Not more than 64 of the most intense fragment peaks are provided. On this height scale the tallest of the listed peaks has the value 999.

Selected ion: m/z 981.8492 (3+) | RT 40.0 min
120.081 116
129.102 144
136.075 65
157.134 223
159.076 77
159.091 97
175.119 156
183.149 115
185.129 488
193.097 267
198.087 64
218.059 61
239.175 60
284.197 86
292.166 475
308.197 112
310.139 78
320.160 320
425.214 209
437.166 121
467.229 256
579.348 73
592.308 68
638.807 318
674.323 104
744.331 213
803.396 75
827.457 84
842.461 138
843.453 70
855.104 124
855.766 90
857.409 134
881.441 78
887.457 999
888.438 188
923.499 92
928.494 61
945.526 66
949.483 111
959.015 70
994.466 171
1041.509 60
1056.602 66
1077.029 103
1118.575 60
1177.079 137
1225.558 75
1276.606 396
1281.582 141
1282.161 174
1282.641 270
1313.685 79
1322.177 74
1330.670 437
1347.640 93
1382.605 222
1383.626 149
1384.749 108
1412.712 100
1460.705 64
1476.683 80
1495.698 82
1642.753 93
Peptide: ALVPPISLATTFKQEAPGQHLGFDYSR (almost certain, 99%)
Mods: none
Elemental formula: C135H207N35O39
Theoretical neutral mass: 2942.5290 Da
Share of listed intensity explained: 50%
Backbone bonds with an ion: 14 of 26
From protein: Cystathionine gamma-lyase (CTH, A0A9L0R180)
Observed mass: 2942.526 Da
Peak identities: imm(F) 120.081 | imm(Y) 136.075 | a2 157.134 | y1 175.119 | b2 185.129 | b3 284.197 | internal PPI 308.197 | y3 425.214 | internal PPISLA 579.348 | y11^2+ 638.807 | y12^2+ 674.323 | y6 744.331 | y7 857.409 | y24^3+ 887.457 | y8 994.466 | y18^2+ 1041.509 | y19^2+ 1077.029 | y21^2+ 1177.079 | y11 1276.606 | y23^2+ 1282.161 | y24-NH3^2+ 1322.177 | y24^2+ 1330.670 | y12 1347.640 | y13 1476.683

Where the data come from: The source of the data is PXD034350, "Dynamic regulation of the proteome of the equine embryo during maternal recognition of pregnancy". Organism of origin: Equus caballus. Sample conditions: material: embryo (conceptus). The protease here was trypsin. Spectra were acquired by HCD fragmentation; the instrument was Q Exactive HF.